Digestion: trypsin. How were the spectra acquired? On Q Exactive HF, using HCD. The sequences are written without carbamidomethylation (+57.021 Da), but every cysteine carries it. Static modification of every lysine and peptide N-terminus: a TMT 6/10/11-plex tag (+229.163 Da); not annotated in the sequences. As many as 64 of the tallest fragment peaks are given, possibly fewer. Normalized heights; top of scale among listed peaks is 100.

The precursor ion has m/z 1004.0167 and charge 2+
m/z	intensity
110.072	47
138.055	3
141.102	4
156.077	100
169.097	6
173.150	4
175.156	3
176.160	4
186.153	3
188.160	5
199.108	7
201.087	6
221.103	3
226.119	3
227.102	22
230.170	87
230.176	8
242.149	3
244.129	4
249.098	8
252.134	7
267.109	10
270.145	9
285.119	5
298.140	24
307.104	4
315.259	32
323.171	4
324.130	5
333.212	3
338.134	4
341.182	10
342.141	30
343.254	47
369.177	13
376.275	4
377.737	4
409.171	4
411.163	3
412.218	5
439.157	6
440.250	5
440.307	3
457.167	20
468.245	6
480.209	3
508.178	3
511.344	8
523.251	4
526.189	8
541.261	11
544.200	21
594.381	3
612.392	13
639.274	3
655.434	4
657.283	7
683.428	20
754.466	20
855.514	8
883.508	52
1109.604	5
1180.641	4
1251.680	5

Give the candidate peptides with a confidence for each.
LPATAAEPEAAVISN(+0.98)GEH
Posterior probability: 99%

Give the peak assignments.
m/z 110.072: imm. H
m/z 141.102: PA-CO internal
m/z 156.077: y1
m/z 169.097: PA internal
m/z 199.108: EP-CO internal
m/z 201.087: AE internal
m/z 226.119: ATA-H2O internal
m/z 227.102: EP internal
m/z 230.170: whole tag
m/z 242.149: AAV internal
m/z 244.129: ATA internal
m/z 252.134: PAT-H2O internal
m/z 267.109: y2-H2O
m/z 270.145: PAT internal
m/z 285.119: y2
m/z 298.140: AEP internal
m/z 315.259: a1
m/z 324.130: y3-H2O
m/z 341.182: PATA internal
m/z 342.141: y3
m/z 343.254: b1
m/z 369.177: AAEP internal
m/z 412.218: PATAA internal
m/z 439.157: y4-H2O
m/z 440.307: b2
m/z 457.167: y4
m/z 468.245: PEAAV internal
m/z 511.344: b3
m/z 526.189: y5-H2O
m/z 541.261: PATAAE internal
m/z 544.200: y5
m/z 594.381: b4-H2O
m/z 612.392: b4
m/z 639.274: y6-H2O
m/z 655.434: a5
m/z 657.283: y6
m/z 683.428: b5
m/z 754.466: b6
m/z 855.514: a7
m/z 883.508: b7
m/z 1109.604: b9
m/z 1180.641: b10
m/z 1251.680: b11

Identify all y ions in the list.
y1, y2, y3, y4, y5 and y6.

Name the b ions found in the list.
b1, b2, b3, b4, b5, b6, b7, b9, b10 and b11.

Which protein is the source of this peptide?
Hydroxymethylglutaryl-CoA synthase, cytoplasmic (HMGCS1, Q01581), residues 503 to 520.